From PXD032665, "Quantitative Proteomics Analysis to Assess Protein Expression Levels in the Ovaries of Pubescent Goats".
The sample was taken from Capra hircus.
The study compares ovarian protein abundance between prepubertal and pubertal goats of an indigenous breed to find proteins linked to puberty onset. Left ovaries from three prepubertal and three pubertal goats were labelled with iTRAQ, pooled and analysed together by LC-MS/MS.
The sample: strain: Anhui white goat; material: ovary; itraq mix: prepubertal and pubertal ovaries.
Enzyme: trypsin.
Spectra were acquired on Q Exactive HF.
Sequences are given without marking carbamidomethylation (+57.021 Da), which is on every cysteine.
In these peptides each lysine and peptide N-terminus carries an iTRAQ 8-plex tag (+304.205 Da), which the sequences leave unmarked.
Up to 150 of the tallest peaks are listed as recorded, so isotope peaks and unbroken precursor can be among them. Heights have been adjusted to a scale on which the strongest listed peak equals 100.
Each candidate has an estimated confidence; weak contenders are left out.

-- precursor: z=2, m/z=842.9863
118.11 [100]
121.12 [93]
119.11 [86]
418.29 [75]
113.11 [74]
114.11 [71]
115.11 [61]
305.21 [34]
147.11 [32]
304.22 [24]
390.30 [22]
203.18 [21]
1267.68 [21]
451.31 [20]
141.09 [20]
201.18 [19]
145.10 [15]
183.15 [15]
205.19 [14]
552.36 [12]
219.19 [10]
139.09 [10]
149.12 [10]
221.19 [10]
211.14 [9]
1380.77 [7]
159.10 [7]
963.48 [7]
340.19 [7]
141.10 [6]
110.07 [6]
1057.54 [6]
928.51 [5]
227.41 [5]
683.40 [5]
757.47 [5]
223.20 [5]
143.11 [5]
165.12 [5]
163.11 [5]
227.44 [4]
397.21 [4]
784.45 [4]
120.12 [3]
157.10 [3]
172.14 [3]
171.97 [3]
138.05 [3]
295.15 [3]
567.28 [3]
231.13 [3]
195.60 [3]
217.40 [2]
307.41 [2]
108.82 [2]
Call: LPLEGSTMTK 0.99
Formula: C60[13C]14H129N17[15N]2O22S
Theoretical neutral mass: 1683.9691 Da
Precursor error: -6.5 ppm
Neutral mass: 1683.958 Da
Residues the ladder does not order: P2-L3, G5-S6
Matched peaks: 113.11 [reporter ion], 114.11 [reporter ion], 115.11 [reporter ion], 118.11 [reporter ion], 119.11 [reporter ion], 120.12 [reporter ion], 121.12 [reporter ion], 340.19 [int. PLE], 390.30 [a1], 418.29 [b1], 451.31 [y1], 552.36 [y2], 683.40 [y3], 757.47 [b4], 784.45 [y4], 928.51 [y6], 1057.54 [y7], 1267.68 [y9]